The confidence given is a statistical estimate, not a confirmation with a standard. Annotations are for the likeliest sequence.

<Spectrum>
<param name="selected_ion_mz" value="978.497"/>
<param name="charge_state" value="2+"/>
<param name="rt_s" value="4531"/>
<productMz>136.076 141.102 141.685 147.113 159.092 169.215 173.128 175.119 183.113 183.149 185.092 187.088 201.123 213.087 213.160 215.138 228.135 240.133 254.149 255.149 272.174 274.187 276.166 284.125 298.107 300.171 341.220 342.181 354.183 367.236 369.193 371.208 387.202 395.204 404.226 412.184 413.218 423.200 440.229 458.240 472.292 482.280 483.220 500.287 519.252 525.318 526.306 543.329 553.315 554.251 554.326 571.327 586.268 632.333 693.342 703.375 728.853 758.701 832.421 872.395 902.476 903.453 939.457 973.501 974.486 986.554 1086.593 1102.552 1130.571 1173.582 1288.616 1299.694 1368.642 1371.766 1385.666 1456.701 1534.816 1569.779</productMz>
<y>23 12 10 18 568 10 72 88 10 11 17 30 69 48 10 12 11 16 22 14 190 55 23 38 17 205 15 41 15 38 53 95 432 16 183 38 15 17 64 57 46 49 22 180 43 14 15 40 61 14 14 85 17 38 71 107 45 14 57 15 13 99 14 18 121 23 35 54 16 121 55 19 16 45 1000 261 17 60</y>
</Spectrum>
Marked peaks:
175.119	y1
276.166	y2
404.226	y3
519.252	y4
632.333	y5
703.375	y6
832.421	y7
903.453	y8
974.486	y9
1102.552	y10
1173.582	y11
1288.616	y12
1385.666	y13
693.342	y13^2
1456.701	y14
728.853	y14^2
1569.779	y15
201.123	b2
387.202	b3
500.287	b4
571.327	b5
1368.642	y13-NH3
183.113	b2-H2O
369.193	b3-H2O
482.280	b4-H2O
553.315	b5-H2O
173.128	a2
472.292	a4
543.329	a5
185.092	internal PD-CO
213.087	internal PD
272.174	internal IW-CO
284.125	internal APD
300.171	internal IW
371.208	internal WLA
412.184	internal PDAQ
483.220	internal PDAQA
159.092	W immonium
First choice: SIWLAPDAQAAEAIDQTR, almost certain
Chemical formula: C85H134N24O29
Backbone bonds with an ion: 16 of 17
From protein: Methylthioribose-1-phosphate isomerase (mtnA, Q1CYL4)

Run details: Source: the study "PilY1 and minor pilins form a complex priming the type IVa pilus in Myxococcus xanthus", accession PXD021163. The sample analysed here came from Myxococcus xanthus DK 1622. Conditions of this sample: strain: DK1622 derivative. Protein digestion was performed with trypsin. The mass spectrometer was Q Exactive.